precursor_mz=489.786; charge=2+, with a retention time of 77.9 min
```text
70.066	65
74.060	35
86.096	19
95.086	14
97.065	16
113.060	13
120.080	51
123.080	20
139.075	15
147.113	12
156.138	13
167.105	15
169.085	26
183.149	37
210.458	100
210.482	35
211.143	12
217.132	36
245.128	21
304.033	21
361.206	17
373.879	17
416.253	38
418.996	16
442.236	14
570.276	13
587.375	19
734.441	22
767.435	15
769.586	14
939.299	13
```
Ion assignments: {"Imm-P": 70.066, "Imm-L/I": 86.096, "Imm-F": 120.080, "y1+": 147.113, "a2+": 217.132, "b2+": 245.128, "y3+": 361.206, "y7++": 416.253, "y5+": 587.375, "y6+": 734.441}
ID: FPFLLVDK
P(correct): 99%
Elemental formula: C50H75N9O11
Backbone bonds with an ion: 5 of 7
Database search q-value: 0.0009
Measured neutral mass: 977.557 Da

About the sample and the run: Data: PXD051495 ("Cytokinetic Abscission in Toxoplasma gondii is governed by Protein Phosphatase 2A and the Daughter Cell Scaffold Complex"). Taxon: Toxoplasma gondii. Proteins were proteolysed with trypsin. The instrument in this experiment was Q Exactive HF.